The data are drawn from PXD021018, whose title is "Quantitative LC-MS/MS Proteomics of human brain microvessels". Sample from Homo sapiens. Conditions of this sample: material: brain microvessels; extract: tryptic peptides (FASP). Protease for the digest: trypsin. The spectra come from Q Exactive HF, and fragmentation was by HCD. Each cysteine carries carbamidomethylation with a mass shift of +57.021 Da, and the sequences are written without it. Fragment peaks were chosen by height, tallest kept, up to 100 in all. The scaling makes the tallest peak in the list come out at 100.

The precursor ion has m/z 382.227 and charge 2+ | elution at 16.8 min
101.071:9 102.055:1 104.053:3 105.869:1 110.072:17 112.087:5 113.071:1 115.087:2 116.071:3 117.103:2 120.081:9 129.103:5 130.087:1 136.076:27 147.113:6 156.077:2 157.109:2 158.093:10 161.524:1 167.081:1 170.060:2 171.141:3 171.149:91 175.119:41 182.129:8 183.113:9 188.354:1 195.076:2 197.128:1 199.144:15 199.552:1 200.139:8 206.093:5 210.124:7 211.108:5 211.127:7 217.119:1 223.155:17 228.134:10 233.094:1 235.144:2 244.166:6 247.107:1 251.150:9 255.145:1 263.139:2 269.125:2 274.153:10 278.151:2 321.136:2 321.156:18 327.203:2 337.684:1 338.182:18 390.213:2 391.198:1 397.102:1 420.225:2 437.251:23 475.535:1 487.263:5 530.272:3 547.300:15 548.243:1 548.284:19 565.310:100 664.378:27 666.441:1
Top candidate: VVFVGSR, moderate, 70%
Neutral mass: 762.439 Da
Fragment ions:
| m/z | ion |
|---|---|
| 112.087 | imm(R-NH3) |
| 120.081 | imm(F) |
| 157.109 | y1-H2O |
| 158.093 | y1-NH3 |
| 171.149 | a2 |
| 175.119 | y1 |
| 199.144 | b2 |
| 274.153 | y5-H2O^2+ |
| 391.198 | internal FVGS |
| 547.300 | y5-H2O |
| 548.284 | y5-NH3 |
| 565.310 | y5 |
| 664.378 | y6 |